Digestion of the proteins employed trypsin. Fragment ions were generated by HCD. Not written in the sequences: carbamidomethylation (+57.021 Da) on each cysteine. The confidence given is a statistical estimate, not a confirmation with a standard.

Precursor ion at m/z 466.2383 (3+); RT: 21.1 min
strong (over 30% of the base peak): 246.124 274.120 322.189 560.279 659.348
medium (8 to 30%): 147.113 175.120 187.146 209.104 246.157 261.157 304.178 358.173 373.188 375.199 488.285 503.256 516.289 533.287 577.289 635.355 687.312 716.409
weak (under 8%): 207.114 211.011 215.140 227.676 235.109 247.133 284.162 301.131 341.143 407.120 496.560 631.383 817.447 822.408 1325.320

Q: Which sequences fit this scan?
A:
1. HALPNNDFINNK - almost certain

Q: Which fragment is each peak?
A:
* 147.113 = y1+
* 209.104 = b2+
* 261.157 = y2+
* 304.178 = b3-H2O+
* 322.189 = b3+
* 358.173 = y3-NH3+
* 375.199 = y3+
* 488.285 = y4+
* 533.287 = b5+
* 635.355 = y5+

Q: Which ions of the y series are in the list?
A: y1, y2, y3, y4 and y5.

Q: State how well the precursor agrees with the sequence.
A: Calculated m/z: 466.2371; error: +2.5 ppm.

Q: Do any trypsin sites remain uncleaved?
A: The peptide contains none.

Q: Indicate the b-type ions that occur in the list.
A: b2, b3 and b5.